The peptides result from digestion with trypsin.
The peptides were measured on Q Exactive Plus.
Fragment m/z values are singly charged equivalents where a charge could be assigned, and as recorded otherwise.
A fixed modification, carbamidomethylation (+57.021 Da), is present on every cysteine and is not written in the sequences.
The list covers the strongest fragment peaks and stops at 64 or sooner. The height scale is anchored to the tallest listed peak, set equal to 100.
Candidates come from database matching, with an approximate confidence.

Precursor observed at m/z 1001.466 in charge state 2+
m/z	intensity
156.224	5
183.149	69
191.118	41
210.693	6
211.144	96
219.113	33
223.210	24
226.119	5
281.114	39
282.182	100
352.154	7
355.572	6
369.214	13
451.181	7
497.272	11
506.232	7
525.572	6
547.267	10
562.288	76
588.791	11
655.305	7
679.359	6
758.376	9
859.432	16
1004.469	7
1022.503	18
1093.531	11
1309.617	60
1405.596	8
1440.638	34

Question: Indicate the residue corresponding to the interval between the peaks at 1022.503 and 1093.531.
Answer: A residue mass of 71.037, that of alanine (A), matches the observed gap of 71.028.

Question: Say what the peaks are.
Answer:
- 281.114: y2
- 352.154: y3
- 562.288: y5
- 369.214: b4
- 497.272: b5
- 758.376: b8
- 859.432: b9
- 1022.503: b10
- 1093.531: b11
- 1309.617: b13
- 1440.638: b14
- 183.149: internal PL-CO
- 191.118: internal AF-CO
- 211.144: internal PL
- 219.113: internal AF
- 282.182: internal PLA
- 451.181: internal YATD

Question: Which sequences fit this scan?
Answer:
1) SPLAQGGFTYATDMPLAFD (confident, 99%)